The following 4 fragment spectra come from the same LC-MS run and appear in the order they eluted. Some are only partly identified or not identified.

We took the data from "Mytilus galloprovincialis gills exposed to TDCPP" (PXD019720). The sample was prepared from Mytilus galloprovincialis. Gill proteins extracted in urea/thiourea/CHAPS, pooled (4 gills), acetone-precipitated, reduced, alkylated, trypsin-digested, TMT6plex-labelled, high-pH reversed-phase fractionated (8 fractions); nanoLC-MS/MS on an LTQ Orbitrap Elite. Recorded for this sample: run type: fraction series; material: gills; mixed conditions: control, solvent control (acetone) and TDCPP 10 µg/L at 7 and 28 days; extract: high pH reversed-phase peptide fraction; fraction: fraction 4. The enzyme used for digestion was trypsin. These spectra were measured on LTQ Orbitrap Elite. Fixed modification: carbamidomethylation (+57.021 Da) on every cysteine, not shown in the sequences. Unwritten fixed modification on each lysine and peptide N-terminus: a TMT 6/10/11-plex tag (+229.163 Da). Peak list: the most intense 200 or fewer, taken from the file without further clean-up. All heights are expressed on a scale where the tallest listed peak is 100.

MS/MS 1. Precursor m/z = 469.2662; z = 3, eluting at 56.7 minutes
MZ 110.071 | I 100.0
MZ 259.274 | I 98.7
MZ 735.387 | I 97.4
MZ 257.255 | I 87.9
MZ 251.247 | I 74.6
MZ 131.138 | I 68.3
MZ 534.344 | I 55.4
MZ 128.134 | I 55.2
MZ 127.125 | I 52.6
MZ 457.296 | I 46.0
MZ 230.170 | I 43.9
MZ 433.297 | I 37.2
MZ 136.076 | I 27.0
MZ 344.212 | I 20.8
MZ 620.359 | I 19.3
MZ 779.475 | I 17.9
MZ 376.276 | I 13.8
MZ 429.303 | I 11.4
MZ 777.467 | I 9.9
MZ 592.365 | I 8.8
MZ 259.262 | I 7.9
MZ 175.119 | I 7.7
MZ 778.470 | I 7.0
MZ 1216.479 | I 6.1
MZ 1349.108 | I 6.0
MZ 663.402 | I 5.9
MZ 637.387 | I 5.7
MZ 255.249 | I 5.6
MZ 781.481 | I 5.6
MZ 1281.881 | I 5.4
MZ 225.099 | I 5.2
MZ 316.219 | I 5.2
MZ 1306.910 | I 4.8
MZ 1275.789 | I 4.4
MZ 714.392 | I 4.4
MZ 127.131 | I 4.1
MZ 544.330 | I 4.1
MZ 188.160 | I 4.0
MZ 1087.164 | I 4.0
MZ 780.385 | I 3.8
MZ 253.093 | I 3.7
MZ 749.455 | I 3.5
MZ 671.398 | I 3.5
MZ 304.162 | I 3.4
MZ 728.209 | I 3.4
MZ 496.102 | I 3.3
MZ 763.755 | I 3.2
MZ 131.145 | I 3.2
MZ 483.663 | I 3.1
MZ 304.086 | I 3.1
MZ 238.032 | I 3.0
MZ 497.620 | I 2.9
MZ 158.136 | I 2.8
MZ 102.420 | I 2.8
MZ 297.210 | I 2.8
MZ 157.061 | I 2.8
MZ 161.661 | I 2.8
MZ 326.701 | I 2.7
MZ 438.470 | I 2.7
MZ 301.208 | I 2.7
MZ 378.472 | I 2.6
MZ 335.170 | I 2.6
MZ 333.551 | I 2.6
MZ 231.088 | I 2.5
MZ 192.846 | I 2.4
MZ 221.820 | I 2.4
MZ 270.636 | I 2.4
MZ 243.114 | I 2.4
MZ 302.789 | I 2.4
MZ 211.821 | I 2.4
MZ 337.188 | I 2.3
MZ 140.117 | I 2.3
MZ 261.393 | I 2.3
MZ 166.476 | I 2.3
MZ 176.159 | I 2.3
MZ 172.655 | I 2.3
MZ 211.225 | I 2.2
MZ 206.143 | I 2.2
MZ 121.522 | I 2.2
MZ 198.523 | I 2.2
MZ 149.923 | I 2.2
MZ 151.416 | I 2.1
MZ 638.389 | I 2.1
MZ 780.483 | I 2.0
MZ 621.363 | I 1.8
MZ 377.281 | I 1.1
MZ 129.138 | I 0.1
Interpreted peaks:
mz,ion
376.28,y1 +K
433.30,y2 +G
534.34,y3 +T
671.40,y4 +H
344.21,b1 +N
457.30,b2 +I
620.36,b3 +Y
735.39,b4 +D
316.22,a1
429.30,a2
592.37,a3
225.10,internal-DH-CO
253.09,internal-DH
110.07,immonium H
136.08,immonium Y
230.17,whole tag
127.13,reporter
127.13,reporter
128.13,reporter
129.14,reporter
131.14,reporter
131.15,reporter
377.28,y1 isotope
621.36,b3 isotope
Match: NIYDHTGK (0.99)
Chemical formula: C57[13C]8H102N14[15N]2O18 | Explained intensity: 58% | Cleavages seen: 7 of 7

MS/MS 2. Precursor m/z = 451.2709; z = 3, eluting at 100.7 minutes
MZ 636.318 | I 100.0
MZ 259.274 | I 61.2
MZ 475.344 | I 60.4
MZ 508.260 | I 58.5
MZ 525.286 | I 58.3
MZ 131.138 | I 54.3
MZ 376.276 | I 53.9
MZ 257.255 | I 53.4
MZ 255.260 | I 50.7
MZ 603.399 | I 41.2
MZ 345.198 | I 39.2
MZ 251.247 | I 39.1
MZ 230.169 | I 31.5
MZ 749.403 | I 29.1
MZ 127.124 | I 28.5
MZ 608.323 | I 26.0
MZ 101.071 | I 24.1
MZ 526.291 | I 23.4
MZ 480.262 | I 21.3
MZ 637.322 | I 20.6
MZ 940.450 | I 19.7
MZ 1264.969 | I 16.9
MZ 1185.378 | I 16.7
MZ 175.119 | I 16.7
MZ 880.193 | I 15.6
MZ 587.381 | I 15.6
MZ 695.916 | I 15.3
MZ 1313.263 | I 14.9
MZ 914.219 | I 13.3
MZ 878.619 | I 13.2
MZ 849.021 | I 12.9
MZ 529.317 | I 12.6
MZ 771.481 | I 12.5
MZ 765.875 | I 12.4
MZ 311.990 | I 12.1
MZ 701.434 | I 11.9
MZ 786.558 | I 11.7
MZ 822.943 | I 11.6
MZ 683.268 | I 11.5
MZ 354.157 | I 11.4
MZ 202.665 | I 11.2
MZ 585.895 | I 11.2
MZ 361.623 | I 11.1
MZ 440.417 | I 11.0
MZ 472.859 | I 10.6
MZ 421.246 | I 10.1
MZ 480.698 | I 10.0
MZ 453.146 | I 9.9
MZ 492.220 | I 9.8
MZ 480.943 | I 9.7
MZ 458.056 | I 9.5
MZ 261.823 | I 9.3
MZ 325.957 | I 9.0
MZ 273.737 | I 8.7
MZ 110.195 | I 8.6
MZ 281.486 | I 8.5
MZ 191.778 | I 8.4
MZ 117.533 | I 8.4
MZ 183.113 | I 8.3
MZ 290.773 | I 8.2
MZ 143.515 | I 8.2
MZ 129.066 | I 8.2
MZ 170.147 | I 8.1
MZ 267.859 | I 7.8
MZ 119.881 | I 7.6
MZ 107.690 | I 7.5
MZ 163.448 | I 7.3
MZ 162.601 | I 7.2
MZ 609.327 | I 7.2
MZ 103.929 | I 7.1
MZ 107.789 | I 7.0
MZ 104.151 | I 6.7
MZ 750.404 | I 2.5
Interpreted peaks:
mz,ion
376.28,y1 +K
475.34,y2 +V
603.40,y3 +Q
345.20,b1 +D
508.26,b2 +Y
636.32,b3 +Q
749.40,b4 +L
480.26,a2
608.32,a3
101.07,immonium Q
230.17,whole tag
127.12,reporter
131.14,reporter
609.33,a3 isotope
637.32,b3 isotope
750.40,b4 isotope
Match: DYQLQVK (0.50) / DYQIQVK (0.50)
I/L variants: identical fragment masses.

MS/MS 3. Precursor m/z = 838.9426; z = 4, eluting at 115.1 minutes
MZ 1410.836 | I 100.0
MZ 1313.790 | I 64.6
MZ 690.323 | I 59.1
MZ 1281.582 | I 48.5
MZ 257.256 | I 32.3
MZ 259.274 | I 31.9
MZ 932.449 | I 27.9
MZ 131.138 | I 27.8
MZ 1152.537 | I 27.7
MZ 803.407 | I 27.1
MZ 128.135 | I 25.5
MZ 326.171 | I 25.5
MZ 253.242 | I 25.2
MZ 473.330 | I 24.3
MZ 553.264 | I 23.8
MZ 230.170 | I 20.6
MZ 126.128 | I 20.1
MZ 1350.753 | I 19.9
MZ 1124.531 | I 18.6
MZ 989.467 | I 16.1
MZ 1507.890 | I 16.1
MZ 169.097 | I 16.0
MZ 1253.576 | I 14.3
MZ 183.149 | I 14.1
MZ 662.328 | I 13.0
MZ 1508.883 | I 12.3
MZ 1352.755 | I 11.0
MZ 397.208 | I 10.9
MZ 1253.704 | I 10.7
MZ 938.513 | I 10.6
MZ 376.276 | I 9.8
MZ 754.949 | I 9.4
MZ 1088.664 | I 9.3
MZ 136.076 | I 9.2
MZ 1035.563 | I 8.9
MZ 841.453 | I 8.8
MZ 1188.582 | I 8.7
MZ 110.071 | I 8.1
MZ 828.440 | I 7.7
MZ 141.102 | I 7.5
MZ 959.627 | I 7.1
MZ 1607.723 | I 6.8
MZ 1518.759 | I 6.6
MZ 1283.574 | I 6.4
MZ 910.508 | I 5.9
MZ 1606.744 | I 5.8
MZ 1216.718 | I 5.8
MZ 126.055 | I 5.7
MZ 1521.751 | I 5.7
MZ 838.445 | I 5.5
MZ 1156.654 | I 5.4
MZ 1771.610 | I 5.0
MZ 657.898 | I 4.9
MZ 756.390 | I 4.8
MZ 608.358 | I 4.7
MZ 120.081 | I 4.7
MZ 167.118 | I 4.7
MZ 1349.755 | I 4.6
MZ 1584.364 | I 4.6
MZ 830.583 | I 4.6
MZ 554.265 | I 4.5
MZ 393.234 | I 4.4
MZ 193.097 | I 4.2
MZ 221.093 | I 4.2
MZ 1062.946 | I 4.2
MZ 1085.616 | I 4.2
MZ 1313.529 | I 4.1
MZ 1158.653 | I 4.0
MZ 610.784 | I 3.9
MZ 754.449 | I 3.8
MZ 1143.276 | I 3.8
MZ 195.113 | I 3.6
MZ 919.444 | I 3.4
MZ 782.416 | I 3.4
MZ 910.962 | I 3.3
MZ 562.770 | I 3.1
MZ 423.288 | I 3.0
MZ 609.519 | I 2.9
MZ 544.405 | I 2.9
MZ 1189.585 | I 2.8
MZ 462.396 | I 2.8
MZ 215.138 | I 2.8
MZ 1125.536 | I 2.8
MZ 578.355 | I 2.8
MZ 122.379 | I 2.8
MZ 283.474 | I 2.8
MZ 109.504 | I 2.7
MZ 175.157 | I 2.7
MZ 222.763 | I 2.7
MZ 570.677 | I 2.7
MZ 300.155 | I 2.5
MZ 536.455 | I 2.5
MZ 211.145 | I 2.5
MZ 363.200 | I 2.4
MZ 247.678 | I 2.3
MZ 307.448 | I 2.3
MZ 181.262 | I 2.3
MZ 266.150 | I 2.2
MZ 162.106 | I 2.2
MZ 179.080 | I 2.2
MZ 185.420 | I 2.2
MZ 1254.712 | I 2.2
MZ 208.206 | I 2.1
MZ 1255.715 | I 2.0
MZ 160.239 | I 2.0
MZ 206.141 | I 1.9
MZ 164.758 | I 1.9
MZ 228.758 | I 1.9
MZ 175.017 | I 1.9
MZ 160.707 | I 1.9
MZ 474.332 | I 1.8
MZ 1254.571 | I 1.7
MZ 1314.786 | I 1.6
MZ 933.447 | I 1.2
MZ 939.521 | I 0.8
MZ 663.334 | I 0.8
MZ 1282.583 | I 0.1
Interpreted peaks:
mz,ion
376.28,y1 +K
473.33,y2 +P
830.58,y3 +K
959.63,y4 +E
1088.66,y5 +E
1216.72,y6 +Q
1313.79,y7 +P
1410.84,y8 +P
1507.89,y9 +P
754.45,y9 2+
393.23,b1 +Y
553.26,b2 +C
690.32,b3 +H
803.41,b4 +L
932.45,b5 +E
989.47,b6 +G
1152.54,b7 +Y
1281.58,b8 +E
1606.74,b11 +PLD
1124.53,b18-NH3 2+
1253.58,b20-NH3 2+
662.33,a3
141.10,internal-AP-CO
167.12,internal-PP-CO
169.10,internal-AP
183.15,internal-PL-CO
193.10,internal-GY-CO
195.11,internal-PP
211.15,internal-PL
221.09,internal-GY
266.15,internal-PAP
300.16,internal-LEG
326.17,internal-PLD
363.20,internal-PAPP
397.21,internal-PLDA
938.51,internal-PPQEEK
110.07,immonium H
136.08,immonium Y
230.17,whole tag
126.13,reporter
128.14,reporter
131.14,reporter
474.33,y2 isotope
554.27,b2 isotope
663.33,a3 isotope
933.45,b5 isotope
939.52,internal-PPQEEK isotope
1282.58,b8 isotope
1314.79,y7 isotope
1508.88,y9 isotope
Match: YCHLEGYEPLDAPAPPPQEEKPK (0.99)
Chemical formula: C144[13C]12H237N32[15N]3O44S | Explained intensity: 68% | Cleavages seen: 18 of 22 | Species: Mytilus galloprovincialis

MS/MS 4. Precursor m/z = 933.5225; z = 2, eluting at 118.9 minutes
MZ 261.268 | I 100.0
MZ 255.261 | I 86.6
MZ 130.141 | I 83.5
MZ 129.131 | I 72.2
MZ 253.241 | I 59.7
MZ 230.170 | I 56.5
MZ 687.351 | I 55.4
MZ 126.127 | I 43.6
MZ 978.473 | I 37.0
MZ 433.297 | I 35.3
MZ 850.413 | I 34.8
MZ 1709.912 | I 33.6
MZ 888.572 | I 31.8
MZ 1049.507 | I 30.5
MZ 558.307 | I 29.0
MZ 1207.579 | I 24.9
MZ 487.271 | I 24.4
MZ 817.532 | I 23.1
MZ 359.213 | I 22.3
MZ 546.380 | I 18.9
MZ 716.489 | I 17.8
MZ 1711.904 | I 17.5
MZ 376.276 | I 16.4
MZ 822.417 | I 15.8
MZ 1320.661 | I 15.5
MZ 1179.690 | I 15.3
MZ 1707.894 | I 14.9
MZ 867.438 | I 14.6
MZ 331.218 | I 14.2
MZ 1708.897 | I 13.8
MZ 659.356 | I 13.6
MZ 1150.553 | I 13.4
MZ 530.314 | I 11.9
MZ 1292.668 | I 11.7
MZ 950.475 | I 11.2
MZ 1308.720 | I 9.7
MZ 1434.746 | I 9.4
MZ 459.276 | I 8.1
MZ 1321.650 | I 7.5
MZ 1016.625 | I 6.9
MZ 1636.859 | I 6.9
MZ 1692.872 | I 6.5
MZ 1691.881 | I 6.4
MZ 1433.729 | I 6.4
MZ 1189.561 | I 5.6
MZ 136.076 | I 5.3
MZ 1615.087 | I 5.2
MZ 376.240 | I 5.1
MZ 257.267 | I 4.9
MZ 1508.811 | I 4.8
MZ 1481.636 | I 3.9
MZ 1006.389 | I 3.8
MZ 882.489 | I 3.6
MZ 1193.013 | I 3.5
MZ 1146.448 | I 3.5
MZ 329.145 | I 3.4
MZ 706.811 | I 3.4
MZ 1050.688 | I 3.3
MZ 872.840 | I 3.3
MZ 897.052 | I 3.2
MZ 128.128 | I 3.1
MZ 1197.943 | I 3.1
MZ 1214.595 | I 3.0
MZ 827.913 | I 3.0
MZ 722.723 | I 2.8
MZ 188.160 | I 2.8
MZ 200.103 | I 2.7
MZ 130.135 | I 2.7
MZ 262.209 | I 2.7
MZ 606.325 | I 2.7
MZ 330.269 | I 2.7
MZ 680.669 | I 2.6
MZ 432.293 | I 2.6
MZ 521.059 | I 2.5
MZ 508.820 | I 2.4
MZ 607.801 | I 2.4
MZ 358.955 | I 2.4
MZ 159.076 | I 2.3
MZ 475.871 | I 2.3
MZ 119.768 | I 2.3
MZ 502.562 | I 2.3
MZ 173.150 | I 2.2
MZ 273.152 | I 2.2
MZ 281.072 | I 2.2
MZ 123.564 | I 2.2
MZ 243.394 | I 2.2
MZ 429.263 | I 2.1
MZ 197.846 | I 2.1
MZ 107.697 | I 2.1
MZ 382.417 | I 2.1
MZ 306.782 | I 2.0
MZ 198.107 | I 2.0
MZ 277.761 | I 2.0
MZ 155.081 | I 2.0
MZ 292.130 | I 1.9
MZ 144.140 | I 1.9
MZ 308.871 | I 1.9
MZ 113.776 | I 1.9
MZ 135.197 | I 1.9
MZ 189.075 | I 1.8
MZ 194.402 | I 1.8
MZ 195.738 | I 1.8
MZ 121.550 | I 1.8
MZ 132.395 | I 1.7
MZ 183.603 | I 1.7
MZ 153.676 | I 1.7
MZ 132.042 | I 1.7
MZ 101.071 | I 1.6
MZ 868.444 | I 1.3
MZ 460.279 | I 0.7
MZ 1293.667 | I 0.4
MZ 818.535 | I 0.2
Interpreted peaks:
mz,ion
376.28,y1 +K
433.30,y2 +G
546.38,y3 +I
716.49,y5 +GL
817.53,y6 +T
888.57,y7 +A
1016.63,y8 +Q
508.82,y8 2+
1179.69,y9 +Y
1308.72,y10 +E
359.21,b1 +E
487.27,b2 +Q
558.31,b3 +A
687.35,b4 +E
850.41,b5 +Y
978.47,b6 +Q
1049.51,b7 +A
1150.55,b8 +T
1207.58,b9 +G
1320.66,b10 +L
1433.73,b11 +I
1189.56,b9-H2O
331.22,a1
459.28,a2
530.31,a3
659.36,a4
822.42,a5
950.48,a6
1292.67,a10
159.08,internal-TG
200.10,internal-QA
292.13,internal-YQ
329.15,internal-QAE
101.07,immonium Q
136.08,immonium Y
230.17,whole tag
126.13,reporter
128.13,reporter
129.13,reporter
130.14,reporter
130.14,reporter
460.28,a2 isotope
818.54,y6 isotope
1293.67,a10 isotope
Match: EQAEYQATGLIGK (0.99)
Chemical formula: C77[13C]8H138N18[15N]2O26 | Explained intensity: 62% | Cleavages seen: 12 of 12 | Species: Mytilus galloprovincialis